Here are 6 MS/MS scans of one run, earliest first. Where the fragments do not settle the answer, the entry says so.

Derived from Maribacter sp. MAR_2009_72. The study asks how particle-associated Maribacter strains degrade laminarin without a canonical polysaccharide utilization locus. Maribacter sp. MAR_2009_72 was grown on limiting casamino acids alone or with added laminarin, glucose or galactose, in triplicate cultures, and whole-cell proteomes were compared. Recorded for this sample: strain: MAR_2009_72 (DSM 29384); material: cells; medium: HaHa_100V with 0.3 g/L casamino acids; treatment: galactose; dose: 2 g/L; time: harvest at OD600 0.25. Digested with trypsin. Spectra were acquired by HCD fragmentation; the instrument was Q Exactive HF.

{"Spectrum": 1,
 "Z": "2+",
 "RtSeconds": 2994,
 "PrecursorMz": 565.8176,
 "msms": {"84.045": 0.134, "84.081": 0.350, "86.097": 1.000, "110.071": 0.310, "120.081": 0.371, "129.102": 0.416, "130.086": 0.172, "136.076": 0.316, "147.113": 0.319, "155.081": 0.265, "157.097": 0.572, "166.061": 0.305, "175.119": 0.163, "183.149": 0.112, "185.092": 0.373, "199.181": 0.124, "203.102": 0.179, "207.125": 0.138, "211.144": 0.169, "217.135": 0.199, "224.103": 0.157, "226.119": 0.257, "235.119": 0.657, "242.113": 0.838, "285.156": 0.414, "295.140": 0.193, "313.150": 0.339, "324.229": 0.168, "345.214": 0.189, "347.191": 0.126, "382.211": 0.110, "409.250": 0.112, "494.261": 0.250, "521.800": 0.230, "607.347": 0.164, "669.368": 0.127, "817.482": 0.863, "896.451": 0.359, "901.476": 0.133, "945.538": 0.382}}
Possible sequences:
- SPGAPLLFAEK as its M+1 isotope (99%)
Chemical formula: C53H84N12O15
Intensity explained: 72%
Order not shown by the fragments: P5-L6, A9-E10
Labelled peaks:
84.05	E-H2O immonium
84.08	K-NH3 immonium
86.10	L/I immonium
120.08	F immonium
129.10	y1-H2O
130.09	y1-NH3
147.11	y1
155.08	internal PG
157.10	a2
183.15	internal PL-CO
185.09	b2
211.14	internal PL
224.10	b3-H2O
226.12	internal PGA
242.11	b3
285.16	a4
295.14	b4-H2O
313.15	b4
324.23	internal PLL
347.19	y3
494.26	y4
521.80	y10^2
607.35	y5
817.48	y7
945.54	y9

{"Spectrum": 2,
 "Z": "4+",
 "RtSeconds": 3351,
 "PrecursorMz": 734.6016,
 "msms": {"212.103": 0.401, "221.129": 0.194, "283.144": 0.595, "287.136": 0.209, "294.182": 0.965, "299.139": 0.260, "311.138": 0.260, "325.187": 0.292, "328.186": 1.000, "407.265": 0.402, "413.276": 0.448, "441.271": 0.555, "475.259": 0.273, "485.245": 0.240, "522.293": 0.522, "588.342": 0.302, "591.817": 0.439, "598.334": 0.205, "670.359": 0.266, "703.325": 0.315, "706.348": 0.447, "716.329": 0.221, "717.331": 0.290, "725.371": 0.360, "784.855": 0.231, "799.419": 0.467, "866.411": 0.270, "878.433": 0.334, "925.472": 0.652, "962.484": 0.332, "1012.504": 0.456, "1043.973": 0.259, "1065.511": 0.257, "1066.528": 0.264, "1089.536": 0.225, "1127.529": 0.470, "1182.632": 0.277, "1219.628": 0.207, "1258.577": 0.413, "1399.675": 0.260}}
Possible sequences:
- VKNNTYSAPNLYYFMDSPTELSNHK as its M+2 isotope (90%)
Chemical formula: C131H193N33O42S
Intensity explained: 26%
Order not shown by the fragments: V1-A8, P9-N10, L11-Y12, P18-E20, S22-K25
Labelled peaks:
325.19	b3-NH3
485.25	y4
598.33	y5
703.33	y12^2
784.86	y13^2
878.43	b8
925.47	y8
1012.50	y9
1089.54	b10
1127.53	y10
1258.58	y11

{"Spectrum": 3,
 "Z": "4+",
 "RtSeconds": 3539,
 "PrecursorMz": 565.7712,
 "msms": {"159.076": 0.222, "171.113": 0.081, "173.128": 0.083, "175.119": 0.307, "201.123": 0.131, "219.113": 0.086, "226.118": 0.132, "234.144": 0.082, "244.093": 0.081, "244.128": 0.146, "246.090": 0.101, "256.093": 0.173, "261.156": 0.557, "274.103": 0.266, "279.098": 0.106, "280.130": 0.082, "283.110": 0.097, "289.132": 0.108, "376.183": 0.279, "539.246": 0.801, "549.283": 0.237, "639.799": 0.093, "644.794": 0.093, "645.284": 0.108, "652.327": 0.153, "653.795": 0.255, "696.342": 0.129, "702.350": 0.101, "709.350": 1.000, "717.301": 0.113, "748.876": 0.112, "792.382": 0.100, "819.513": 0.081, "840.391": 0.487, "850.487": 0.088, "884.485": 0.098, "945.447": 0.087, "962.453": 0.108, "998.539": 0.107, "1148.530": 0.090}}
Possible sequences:
- ASDADKEKFANELMGLYDNK as its M+1 isotope (99%)
Chemical formula: C97H151N25O35S
Intensity explained: 66%
Order not shown by the fragments: A1-S2, A4-E7, K8-E12, N19-K20
Labelled peaks:
159.08	b2
171.11	internal GL
219.11	internal FA
244.09	internal NE
244.13	y2-NH3
256.09	b3-H2O
261.16	y2
274.10	b3
279.10	internal YD
376.18	y3
539.25	y4
644.79	b12-H2O^2
645.28	b12-NH3^2
652.33	y5
653.80	b12^2
709.35	y6
717.30	b7
840.39	y7

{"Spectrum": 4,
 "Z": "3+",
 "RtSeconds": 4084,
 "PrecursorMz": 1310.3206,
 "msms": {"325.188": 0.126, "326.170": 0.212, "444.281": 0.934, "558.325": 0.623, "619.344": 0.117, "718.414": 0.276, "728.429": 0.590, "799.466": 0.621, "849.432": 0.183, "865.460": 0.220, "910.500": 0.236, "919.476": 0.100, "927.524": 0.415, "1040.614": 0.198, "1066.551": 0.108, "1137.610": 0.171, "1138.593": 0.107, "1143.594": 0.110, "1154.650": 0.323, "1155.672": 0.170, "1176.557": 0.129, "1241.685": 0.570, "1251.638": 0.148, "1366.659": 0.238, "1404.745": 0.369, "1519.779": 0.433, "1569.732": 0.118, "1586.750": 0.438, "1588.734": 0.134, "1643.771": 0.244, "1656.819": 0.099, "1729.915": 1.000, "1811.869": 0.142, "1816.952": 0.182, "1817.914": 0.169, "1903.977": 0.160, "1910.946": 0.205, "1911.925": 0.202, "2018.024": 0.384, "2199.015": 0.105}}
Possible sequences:
- LKVDYVGGSFANDGYGPAVNSSPIDYSNLQAGINPSLK as its M+1 isotope (99%)
Chemical formula: C175H267N45O58
Intensity explained: 88%
Order not shown by the fragments: L1-Y5, G7-S9, G14-Y15, P17-A18, P23-I24, G32-I33, P35-K38
Labelled peaks:
325.19	internal INP
326.17	internal PID
444.28	y4
558.33	y5
619.34	b5
718.41	b6
728.43	y7
799.47	y8
865.46	y16^2
910.50	y9-NH3
919.48	b9
927.52	y9
1040.61	y10
1066.55	b10
1137.61	b11
1154.65	y11
1241.69	y12
1251.64	b12
1366.66	b13
1404.75	y13
1519.78	y14
1569.73	b15-NH3
1586.75	b15
1643.77	b16
1729.92	y16
1811.87	b18
1816.95	y17
1903.98	y18
1910.95	b19
2018.02	y19
2199.02	b22

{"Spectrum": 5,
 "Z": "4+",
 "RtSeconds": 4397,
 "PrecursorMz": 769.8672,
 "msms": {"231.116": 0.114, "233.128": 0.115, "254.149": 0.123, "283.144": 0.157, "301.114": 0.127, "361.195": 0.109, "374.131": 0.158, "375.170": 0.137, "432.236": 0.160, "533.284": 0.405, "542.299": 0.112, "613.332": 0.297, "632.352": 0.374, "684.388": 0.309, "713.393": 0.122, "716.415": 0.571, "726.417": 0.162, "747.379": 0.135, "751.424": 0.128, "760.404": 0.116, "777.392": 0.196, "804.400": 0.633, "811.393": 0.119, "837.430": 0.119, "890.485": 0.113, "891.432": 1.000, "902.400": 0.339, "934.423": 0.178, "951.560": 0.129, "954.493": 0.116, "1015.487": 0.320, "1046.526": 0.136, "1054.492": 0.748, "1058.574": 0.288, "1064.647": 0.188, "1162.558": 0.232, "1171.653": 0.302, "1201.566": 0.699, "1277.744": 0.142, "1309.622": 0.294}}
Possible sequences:
- ISAAQAALANGGESFGSNDIFYSGDVTAWR as its M+1 isotope (70%)
- ISAAQAALAN(+0.98)GGESFGSNDIFYSGDVTAWR (15%)
- something unlisted (15%)
The 1 Da shift has two readings: isotope or deamidation.
Labelled peaks under the best match:
254.15	b3-H2O
361.20	y2
374.13	internal GSND
432.24	y3
533.28	y4
542.30	b6
613.33	b7
632.35	y5
726.42	b8
747.38	y6
804.40	y7
891.43	y8
1054.49	y9
1201.57	y10

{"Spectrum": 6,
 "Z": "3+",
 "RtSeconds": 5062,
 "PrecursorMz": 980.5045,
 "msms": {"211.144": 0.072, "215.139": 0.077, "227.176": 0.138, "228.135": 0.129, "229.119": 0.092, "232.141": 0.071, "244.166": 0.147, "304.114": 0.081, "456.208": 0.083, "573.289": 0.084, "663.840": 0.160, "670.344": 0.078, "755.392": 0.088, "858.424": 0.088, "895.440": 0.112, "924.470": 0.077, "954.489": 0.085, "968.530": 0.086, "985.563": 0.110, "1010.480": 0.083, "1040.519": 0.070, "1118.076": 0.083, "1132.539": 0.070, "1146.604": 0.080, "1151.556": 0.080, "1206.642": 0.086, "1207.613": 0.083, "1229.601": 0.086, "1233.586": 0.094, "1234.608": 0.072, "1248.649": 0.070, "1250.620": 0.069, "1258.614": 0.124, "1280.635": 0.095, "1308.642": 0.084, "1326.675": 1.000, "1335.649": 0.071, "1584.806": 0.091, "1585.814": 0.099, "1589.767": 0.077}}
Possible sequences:
- ETTAAVSIVAAEDLAAVPSGNIEQQLQGR as its M+1 isotope (60%)
- something unlisted (40%)
Labelled peaks:
228.14	internal NI
229.12	internal DL
232.14	y2
456.21	b5-H2O
573.29	b6
663.84	y12^2
755.39	b8-H2O
954.49	y8-NH3
1258.61	b13
1326.68	y12